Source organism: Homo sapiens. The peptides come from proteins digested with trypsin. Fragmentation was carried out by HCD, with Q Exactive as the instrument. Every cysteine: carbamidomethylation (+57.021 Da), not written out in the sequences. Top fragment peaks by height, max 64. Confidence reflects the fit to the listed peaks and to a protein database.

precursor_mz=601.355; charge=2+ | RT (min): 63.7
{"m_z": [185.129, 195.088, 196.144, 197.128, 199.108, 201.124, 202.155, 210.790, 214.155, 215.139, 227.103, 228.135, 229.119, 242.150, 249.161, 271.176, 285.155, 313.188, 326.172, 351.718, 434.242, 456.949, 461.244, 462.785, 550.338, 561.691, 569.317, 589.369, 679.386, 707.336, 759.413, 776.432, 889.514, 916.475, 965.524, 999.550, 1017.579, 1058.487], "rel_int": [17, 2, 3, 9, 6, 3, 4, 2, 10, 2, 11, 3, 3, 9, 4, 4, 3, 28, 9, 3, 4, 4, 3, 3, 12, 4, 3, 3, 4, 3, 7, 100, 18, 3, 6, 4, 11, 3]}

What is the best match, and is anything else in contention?
ALQIPEVYLR
ID confidence: confident

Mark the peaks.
{"y6": 776.432, "b3": 313.188, "y7": 889.514, "b2": 185.129, "y4": 550.338, "y8": 1017.579, "internal-PE": 227.103, "internal-LQ-CO": 214.155, "internal-LQ": 242.150, "internal-PEV": 326.172, "y6-NH3": 759.413, "internal-PE-CO": 199.108, "y2-NH3": 271.176, "y5": 679.386, "y3-NH3": 434.242, "internal-EV-CO": 201.124, "internal-EV": 229.119}

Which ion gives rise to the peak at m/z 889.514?
m/z 889.514 is identified as y7, representing the last 7 residues (IPEVYLR), charge 1+.

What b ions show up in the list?
b2 and b3.